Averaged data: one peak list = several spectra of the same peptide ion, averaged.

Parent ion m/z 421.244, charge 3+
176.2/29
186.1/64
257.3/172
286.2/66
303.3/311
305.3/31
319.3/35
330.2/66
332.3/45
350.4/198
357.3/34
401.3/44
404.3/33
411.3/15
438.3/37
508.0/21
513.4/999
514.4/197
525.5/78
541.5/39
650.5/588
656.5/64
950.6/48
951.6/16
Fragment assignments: y3 +AGR at 303.3, y5 +PL at 513.4, y5++ at 257.3, y6 +H at 650.5, y8 +HY at 950.6, y9++ +V at 525.5, y3-NH3 at 286.2, y5 iso1 at 514.4, y8 iso1 at 951.6
Best candidate: VLVHYHPLAGR (0.98)
Modified residues: none
Calculated monoisotopic mass: 1260.7091 Da
Matched intensity: 77%
Order not fixed by the main ion series: V1-L2, H4-Y5, P7-L8, A9-R11

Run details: The sample comes from Zea mays. Which fragmentation method? HCD. Expect fragment mass errors of up to 0.5 m/z.